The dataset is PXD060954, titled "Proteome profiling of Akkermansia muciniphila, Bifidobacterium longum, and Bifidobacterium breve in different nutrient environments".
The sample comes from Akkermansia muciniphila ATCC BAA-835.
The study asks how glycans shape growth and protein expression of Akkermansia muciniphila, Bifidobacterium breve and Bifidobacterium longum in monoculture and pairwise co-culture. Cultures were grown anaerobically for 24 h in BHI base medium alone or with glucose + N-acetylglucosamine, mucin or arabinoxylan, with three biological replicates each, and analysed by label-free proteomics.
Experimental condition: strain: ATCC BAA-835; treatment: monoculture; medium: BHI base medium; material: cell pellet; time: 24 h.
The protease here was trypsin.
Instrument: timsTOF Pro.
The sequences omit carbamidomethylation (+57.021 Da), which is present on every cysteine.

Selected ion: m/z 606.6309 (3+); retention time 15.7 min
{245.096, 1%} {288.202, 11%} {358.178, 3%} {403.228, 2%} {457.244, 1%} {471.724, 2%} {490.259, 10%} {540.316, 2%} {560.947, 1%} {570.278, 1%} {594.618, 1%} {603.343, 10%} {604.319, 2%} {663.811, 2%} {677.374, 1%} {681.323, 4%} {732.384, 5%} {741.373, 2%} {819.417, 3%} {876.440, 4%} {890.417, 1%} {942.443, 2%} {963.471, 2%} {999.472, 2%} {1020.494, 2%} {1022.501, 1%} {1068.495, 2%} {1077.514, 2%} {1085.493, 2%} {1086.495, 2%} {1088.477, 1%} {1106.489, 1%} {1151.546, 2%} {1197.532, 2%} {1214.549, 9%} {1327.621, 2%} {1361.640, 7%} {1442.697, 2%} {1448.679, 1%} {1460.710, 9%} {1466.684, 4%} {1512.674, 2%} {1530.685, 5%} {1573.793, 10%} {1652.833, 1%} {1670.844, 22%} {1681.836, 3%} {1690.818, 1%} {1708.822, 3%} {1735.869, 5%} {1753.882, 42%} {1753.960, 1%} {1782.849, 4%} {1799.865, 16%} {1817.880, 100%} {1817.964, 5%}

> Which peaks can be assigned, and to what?
288.20  y2
403.23  y3
490.26  y4
603.34  y5
732.38  y6
819.42  y7
876.44  y8
963.47  y9
1020.49  y10
1077.51  y11
1361.64  y13
681.32  y13++
1460.71  y14
1573.79  y15
1670.84  y16
245.10  b2
358.18  b3
457.24  b4
604.32  b5
741.37  b6
942.44  b9
471.72  b9++
999.47  b10
1086.50  b11
1530.69  b15
1442.70  y14-H2O
1652.83  y16-H2O
540.32  b5-CH4SO
677.37  b6-CH4SO
1022.50  b11-CH4SO
1068.50  b11-H2O
1151.55  b12-CH4SO
1197.53  b12-H2O
1466.68  b15-CH4SO
1512.67  b15-H2O
1817.88  prec

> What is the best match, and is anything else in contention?
M[+15.9949]PLVFHGGSGSELSDIR
Assignment confidence: 99%
Lower-ranked matches: none close

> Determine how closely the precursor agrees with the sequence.
Calculated m/z 606.6332 implies an error of -3.8 ppm.